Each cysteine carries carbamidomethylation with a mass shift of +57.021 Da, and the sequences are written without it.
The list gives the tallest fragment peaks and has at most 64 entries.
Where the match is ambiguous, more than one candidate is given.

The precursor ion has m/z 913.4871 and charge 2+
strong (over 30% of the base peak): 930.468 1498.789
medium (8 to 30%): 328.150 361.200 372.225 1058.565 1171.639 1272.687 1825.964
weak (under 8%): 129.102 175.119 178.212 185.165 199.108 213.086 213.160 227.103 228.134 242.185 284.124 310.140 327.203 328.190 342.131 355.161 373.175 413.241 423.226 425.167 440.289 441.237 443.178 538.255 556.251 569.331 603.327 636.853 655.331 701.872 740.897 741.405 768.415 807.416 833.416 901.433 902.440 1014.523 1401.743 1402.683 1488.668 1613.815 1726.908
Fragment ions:
175.12,y1 +R
361.20,y2 +W
603.33,y4 +IE
833.42,y6 +TE
930.47,y7 +P
1058.57,y8 +K
1171.64,y9 +L
1272.69,y10 +T
636.85,y10 2+
1401.74,y11 +E
1498.79,y12 +P
1613.82,y13 +D
807.42,y13 2+
213.16,b2 +LV
328.19,b3 +D
655.33,b6 +PET
768.42,b7 +L
740.90,y12-H2O 2+
185.17,a2
1825.96,prec
199.11,PT internal
213.09,DP internal
227.10,PE internal
242.19,LK internal
310.14,PET-H2O internal
327.20,KPT internal
328.15,PET internal
342.13,DPE internal
440.29,TLKP internal
441.24,PETL internal
443.18,DPET internal
569.33,PETLK internal
741.41,y12-H2O 2+ 13C
Sequence: LVDPETLKPTEIEWR
Posterior probability: 99%
Molecular formula: C83H132N20O26
Theoretical neutral mass: 1824.9622 Da
Error: -1.4 ppm
Bonds covered: 11 of 14
From protein: Large ribosomal subunit protein uL24m (LOC113503156, A0A7E5WJ76)
Location: 156-170
Taxon: Trichoplusia ni
Measured neutral mass: 1824.960 Da
Residues the ladder does not order: L1-V2, T10-E11, I12-E13

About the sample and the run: Organisms in this study: Spodoptera frugiperda and Trichoplusia ni. Sample details: strain: High Five; material: cells; extract: tryptic peptides, high pH reversed-phase prefractionated; method: MaxQuant Andromeda peak list, HCD FTMS. The proteins underwent trypsin digestion. Note that fragments of known charge are reported as if singly charged.